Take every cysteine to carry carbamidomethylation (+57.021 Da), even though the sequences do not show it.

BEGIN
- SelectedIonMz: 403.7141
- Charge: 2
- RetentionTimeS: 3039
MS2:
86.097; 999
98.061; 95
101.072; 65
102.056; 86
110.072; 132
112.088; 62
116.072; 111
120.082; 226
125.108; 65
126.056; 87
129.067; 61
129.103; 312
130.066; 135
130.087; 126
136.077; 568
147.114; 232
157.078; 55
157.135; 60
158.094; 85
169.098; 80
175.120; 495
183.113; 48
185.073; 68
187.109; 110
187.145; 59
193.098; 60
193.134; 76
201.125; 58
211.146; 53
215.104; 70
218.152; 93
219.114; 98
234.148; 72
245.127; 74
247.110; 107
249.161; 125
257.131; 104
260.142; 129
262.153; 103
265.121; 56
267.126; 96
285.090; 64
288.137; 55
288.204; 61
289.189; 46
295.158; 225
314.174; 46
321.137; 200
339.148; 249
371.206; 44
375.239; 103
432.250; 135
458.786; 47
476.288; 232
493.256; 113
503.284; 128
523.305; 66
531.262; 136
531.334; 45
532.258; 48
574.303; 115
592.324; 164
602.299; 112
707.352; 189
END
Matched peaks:
- y1, 175.120
- Imm-F, 120.082
- y6, 707.352
- y5, 592.324
- y4, 493.256
- a2, 187.109
- y1-NH3, 158.094
- b2, 215.104
- Imm-R-NH3, 112.088
- b3, 314.174
Proposed peptide: VDVGNFR (95%)
PTMs: none
Formula: C35H55N11O11
Calculated mass: 805.4083 Da
Precursor mass error: +6.7 ppm
Share of listed intensity explained: 19%
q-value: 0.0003
Precursor neutral mass: 805.414 Da

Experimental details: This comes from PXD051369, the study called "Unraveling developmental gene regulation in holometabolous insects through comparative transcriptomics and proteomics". This sample is of Bombyx mori origin. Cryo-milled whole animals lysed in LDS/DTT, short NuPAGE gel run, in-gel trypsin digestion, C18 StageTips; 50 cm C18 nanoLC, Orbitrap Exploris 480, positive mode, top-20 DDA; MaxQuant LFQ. Conditions of this sample: material: whole animal; time: egg, freshly laid (white); stage: egg. The proteins underwent trypsin digestion. Instrument used: Orbitrap Exploris 480. Fragmentation used: HCD.